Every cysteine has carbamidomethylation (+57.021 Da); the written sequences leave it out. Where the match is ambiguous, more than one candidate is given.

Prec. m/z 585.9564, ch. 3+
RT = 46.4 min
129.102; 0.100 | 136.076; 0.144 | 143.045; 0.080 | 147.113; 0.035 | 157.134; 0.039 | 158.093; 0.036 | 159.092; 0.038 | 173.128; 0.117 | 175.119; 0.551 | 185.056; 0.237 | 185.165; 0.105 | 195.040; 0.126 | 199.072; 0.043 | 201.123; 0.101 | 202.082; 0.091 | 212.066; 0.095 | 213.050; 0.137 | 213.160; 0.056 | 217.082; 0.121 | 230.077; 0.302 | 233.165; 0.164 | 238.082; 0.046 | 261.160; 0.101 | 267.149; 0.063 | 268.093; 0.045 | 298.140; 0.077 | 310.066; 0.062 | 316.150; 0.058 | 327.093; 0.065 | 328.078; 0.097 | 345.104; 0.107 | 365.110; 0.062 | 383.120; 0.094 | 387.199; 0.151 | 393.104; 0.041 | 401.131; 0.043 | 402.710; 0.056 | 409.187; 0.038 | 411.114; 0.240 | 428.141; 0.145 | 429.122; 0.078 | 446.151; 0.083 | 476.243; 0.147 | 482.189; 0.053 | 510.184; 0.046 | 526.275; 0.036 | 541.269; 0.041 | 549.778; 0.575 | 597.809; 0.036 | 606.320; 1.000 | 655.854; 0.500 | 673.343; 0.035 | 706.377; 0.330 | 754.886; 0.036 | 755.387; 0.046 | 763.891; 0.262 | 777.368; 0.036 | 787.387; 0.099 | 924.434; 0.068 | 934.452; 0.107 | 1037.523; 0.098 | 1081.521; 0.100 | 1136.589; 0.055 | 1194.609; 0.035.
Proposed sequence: DNDTVIFFNFRPDR
Est. probability: 99%
Elemental formula: C79H114N22O24; Monoisotopic mass: 1754.8376 Da; Precursor mass error: +5.5 ppm; Explained intensity: 77%; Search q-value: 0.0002; From protein: 2,3-bisphosphoglycerate-independent phosphoglycerate mutase (gpmI, C7GDM9); Location: 250-263; Taxon: Roseburia intestinalis
Peak assignments: 158.093 is y1-17, 173.128 is internal TV-28, 175.119 is y1, 185.165 is internal VI-28, 199.072 is internal DT-18, 201.123 is internal TV, 202.082 is a2, 212.066 is b2-18, 213.050 is b2-17, 213.160 is internal VI, 217.082 is internal DT, 230.077 is b2, 233.165 is internal IF-28, 261.160 is internal IF, 298.140 is internal DTV-18, 316.150 is internal DTV, 327.093 is b3-18, 328.078 is b3-17, 345.104 is b3, 387.199 is y3, 402.710 is y6^2, 409.187 is internal FFN, 428.141 is b4-18, 429.122 is b4-17, 446.151 is b4, 476.243 is y7^2, 526.275 is y4-17, 541.269 is y8-17^2, 549.778 is y8^2, 597.809 is y9-17^2, 606.320 is y9^2, 655.854 is y10^2, 673.343 is y5-17, 706.377 is y11^2, 754.886 is y12-18^2, 755.387 is y12-18^2 M+1, 763.891 is y12^2, 787.387 is y6-17, 934.452 is y7-17, 1081.521 is y8-17, 1194.609 is y9-17

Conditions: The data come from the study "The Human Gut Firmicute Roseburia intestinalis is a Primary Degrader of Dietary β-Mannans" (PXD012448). Sample: Roseburia intestinalis L1-82. Sample conditions: strain: L1-82; genome: PRJNA30005; medium: YCFA with 0.5% acetylated galactoglucomannan; time: mid-exponential phase. Protease used: trypsin. Acquisition details: instrument Q Exactive, fragmentation HCD.